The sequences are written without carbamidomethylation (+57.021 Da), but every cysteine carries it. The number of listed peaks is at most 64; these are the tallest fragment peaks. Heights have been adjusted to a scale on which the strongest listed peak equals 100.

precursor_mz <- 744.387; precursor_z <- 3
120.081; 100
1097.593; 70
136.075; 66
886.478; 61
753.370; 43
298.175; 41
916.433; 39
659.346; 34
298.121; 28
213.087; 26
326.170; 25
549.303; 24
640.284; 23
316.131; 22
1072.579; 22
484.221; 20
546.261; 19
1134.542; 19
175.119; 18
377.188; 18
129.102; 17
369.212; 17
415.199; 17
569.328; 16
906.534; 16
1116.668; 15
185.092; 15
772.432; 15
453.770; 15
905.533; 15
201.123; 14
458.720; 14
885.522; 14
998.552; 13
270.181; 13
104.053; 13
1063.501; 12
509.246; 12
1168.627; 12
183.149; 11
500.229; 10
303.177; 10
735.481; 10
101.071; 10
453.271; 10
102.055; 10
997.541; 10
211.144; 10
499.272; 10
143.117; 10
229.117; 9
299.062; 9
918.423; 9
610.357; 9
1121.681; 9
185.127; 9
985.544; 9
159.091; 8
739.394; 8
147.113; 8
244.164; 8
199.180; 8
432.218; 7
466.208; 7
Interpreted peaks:
- y1 +R, 175.119
- y2 +Q, 303.177
- y3 +E, 432.218
- y4 +N, 546.261
- y5 +L, 659.346
- y6 +I, 772.432
- y7 +L, 885.522
- y9 +PD, 1097.593
- y9²⁺, 549.303
- y10 +A, 1168.627
- b5, 509.246
- b6 +M, 640.284
- b7 +L, 753.370
- b7²⁺, 377.188
- b8 +Y, 916.433
- b8²⁺, 458.720
- b9 +F, 1063.501
- b10 +A, 1134.542
- internal PD-CO, 185.092
- internal DL-CO, 201.123
- internal PD, 213.087
- internal DL, 229.117
- internal PDL, 326.170
- Imm-Q, 101.071
- Imm-E, 102.055
- Imm-M, 104.053
- Imm-F, 120.081
- Imm-Y, 136.075
Best candidate: HVSGQMLYFAPDLILNEQR - 0.90
Elemental formula: C100H155N27O29S | Theoretical neutral mass: 2230.1205 Da | Explained intensity: 57% | Bond coverage: 13 of 18 | Protein match: Progesterone receptor (PGR, P06401) | Residues: 770-788 | Residues whose order the peaks leave open: H1-Q5, P11-D12

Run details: Sample organism: Homo sapiens. Protease used: trypsin. Precursors were fragmented using HCD.